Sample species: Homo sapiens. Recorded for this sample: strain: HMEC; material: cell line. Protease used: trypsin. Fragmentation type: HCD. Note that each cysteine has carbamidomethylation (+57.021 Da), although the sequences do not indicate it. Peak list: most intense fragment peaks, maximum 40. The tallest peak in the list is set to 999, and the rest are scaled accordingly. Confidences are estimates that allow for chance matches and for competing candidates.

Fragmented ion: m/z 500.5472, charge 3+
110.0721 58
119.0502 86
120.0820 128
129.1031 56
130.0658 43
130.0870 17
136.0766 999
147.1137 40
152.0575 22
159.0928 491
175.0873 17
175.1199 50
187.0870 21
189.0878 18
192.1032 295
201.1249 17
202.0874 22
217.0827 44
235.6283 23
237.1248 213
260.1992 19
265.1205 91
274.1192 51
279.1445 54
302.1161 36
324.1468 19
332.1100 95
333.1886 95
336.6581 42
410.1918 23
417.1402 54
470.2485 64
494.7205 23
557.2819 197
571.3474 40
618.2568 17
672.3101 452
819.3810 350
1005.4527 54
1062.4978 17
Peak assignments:
m/z 175.1199: y1
m/z 333.1886: y3
m/z 470.2485: y4
m/z 235.6283: y4++
m/z 557.2819: y5
m/z 279.1445: y5++
m/z 672.3101: y6
m/z 336.6581: y6++
m/z 819.3810: y7
m/z 410.1918: y7++
m/z 1005.4527: y8
m/z 618.2568: y10++
m/z 265.1205: b2
m/z 494.7205: y8-NH3++
m/z 237.1248: a2
m/z 189.0878: int. TD-CO
m/z 217.0827: int. TD
m/z 274.1192: int. DW-CO
m/z 302.1161: int. DW
m/z 332.1100: int. TDD
m/z 417.1402: int. DDW
m/z 110.0721: imm. H
m/z 120.0820: imm. F
m/z 136.0766: imm. Y
m/z 159.0928: imm. W
Best candidate: YTDDWFN[+0.9840]SHGTR
Chance of being right: 99%
Other candidates: none
Formula: C66H86N18O23
Precursor error: +5.6 ppm
Explained intensity: 84%
Bonds covered: 8 of 11
Organism: Homo sapiens
Stretches of unproven order: Y1-T2, G10-T11